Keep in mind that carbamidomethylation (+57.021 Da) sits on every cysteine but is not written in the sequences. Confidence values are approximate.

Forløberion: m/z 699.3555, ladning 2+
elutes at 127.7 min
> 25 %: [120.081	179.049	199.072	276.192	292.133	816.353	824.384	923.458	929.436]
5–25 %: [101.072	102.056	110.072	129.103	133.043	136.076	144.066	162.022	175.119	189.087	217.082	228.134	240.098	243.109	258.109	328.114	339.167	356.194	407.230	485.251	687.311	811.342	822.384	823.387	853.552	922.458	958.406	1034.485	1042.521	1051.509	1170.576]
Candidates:
  LNQLLESDYFR (99%)
Mods: none
Formula: C63H96N16O20
Calculated monoisotopic mass: 1396.6987 Da
Error: -1.6 ppm
Explained intensity: 37%
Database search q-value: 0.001
Protein match: ERO1-like protein alpha (ERO1A, A0A8V0YY13)
Protein positions: 95-105
Organism: Gallus gallus
Stretches of unproven order: L1-N2, S7-D8, Y9-F10
Labelled peaks: 120.081 = F immonium, 929.436 = y7, 816.353 = y6, 101.072 = Q immonium, 1042.521 = y8, 356.194 = b3, 687.311 = y5, 136.076 = Y immonium, 102.056 = E immonium, 228.134 = b2, 175.119 = y1, 485.251 = y3, 339.167 = b3-NH3, 1170.576 = y9

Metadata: Cleavage enzyme: trypsin. Recorded with HCD fragmentation (instrument: Q Exactive).